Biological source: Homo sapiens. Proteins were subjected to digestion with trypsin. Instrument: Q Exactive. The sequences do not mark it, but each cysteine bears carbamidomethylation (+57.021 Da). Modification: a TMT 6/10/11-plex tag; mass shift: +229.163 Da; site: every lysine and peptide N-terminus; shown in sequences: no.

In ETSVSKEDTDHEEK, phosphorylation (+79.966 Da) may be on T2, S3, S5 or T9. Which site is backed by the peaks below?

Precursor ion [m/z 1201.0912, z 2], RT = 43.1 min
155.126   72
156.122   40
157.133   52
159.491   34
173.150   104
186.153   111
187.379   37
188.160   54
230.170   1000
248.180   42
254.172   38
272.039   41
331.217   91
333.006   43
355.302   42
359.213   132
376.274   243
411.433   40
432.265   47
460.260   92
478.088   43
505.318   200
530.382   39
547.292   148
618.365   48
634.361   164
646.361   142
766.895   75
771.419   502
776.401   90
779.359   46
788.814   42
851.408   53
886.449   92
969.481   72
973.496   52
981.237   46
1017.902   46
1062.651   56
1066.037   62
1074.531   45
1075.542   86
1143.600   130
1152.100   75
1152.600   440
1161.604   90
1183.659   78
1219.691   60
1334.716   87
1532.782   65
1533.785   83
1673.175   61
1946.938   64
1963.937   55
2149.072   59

The modification is placed on T9, which gives ETSVSKEDT(ph)DHEEK. Agreement with b7 at 1219.691 and b8 at 1334.716 is found for T9 but not for S5. Fits T9, not S3: b3 at 547.292, b4 at 646.361 and b8 at 1334.716. b2 at 460.260, b3 at 547.292 and b4 at 646.361 will fit T9 but will not fit T2.

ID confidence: 0.99
Peak annotations:
  230.170 tag ion
  771.419 y4
  376.274 y1
  505.318 y2
  634.361 y3
  547.292 b3
  646.361 b4
  359.213 b1
  460.260 b2
  886.449 y5
  331.217 a1
  1334.716 b8
  1533.785 b10-H3PO4 isotope
  1152.100 p-H3PO4++
  766.895 b10-H3PO4++
  969.481 y6-H3PO4
  1532.782 b10-H3PO4
  1219.691 b7
  618.365 a4
  432.265 a2